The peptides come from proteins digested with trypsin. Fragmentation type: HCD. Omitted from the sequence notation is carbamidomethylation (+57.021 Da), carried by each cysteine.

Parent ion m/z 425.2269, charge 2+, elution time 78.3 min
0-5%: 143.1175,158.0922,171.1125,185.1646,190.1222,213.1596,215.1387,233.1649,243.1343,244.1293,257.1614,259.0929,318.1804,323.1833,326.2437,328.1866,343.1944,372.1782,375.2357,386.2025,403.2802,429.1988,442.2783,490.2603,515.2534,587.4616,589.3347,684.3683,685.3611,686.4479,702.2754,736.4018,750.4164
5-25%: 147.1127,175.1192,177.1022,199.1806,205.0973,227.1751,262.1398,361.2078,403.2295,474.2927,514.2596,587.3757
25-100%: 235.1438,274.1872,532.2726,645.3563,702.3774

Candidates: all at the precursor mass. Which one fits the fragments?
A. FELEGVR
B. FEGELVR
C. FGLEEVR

The answer is C.

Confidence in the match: very high
Annotation:
  143.1175 int(GL-CO)
  158.0922 y1-NH3+
  171.1125 int(GL)
  175.1192 y1+
  177.1022 a2+
  205.0973 b2+
  215.1387 int(LE-CO)
  243.1343 int(LE)
  257.1614 y2-NH3+
  259.0929 int(EE)
  274.1872 y2+
  318.1804 b3+
  323.1833 y5++
  372.1782 int(LEE)
  386.2025 y3-NH3+
  403.2295 y3+
  429.1988 int(GLEE)
  514.2596 y4-H2O+
  532.2726 y4+
  645.3563 y5+
  684.3683 y6-H2O+
  702.3774 y6+
Likely also present: YVILVDK, charge 2, m/z 425.26; its peaks: y1+ 147.1127, y2+ 262.1398, y3+ 361.2078, y4+ 474.2927, y5+ 587.3757, y6+ 686.4479